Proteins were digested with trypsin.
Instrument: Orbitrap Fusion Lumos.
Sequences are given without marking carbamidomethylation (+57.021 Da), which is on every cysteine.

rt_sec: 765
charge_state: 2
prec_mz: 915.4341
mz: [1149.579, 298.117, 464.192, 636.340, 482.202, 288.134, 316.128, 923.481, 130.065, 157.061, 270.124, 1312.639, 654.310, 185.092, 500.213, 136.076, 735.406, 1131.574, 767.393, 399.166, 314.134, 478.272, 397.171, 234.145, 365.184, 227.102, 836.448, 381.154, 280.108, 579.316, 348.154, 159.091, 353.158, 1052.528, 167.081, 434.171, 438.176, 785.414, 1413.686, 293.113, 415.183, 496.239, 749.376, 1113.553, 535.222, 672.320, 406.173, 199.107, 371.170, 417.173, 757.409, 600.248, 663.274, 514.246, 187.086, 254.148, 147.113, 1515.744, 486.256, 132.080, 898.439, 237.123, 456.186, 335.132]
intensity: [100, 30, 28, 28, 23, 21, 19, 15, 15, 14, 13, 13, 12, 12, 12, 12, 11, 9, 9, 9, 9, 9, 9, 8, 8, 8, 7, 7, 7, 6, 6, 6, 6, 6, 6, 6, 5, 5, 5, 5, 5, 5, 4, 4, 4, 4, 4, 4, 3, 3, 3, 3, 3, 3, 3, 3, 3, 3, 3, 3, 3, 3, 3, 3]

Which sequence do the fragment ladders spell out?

For the precursor at m/z 915.4341 in charge state 2+, the neutral mass is 1828.854 Da.

With water plus a proton (19.018) as the starting point, the y ladder from the C-terminus reads:
y1 147.113: +128.095 = K
y2 234.145: +87.032 = S
y3 365.184: +131.039 = M
y4 478.272: +113.088 = L/I
y5 579.316: +101.044 = T
y6 636.340: +57.024 = G
y7 735.406: +99.066 = V
y8 836.448: +101.042 = T
y9 923.481: +87.033 = S
y10 1052.528: +129.047 = E
y11 1149.579: +97.051 = P
y12 1312.639: +163.060 = Y
y13 1413.686: +101.047 = T
Subtract the last y ion from the whole peptide (MH+): 416.17 = an unread stretch

Reading from the N-terminal end, the b series starts at a proton (1.007):
b2 316.128: +315.121 = possibly E + W
b3 417.173: +101.045 = T

Result: <gap 315.121>TTYPESTVGTLMSK, incomplete where a mass is shown. L is written for L/I.

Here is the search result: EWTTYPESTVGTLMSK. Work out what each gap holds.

Gap 315.121 -> EW (315.122)
Its calculated mass is 1828.855 Da, and the precursor gives 1828.854.

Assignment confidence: confident
Peak assignments: 147.113 [y1] | 234.145 [y2] | 365.184 [y3] | 478.272 [y4] | 579.316 [y5] | 636.340 [y6] | 735.406 [y7] | 836.448 [y8] | 923.481 [y9] | 1052.528 [y10] | 1149.579 [y11] | 1312.639 [y12] | 1413.686 [y13] | 316.128 [b2] | 417.173 [b3] | 348.154 [y3-NH3] | 1131.574 [y11-H2O] | 298.117 [b2-H2O] | 399.166 [b3-H2O] | 500.213 [b4-H2O] | 663.274 [b5-H2O] | 288.134 [a2] | 199.107 [PE-CO internal] | 227.102 [PE internal] | 314.134 [PES internal] | 415.183 [PEST internal] | 514.246 [PESTV internal] | 136.076 [imm Y] | 159.091 [imm W]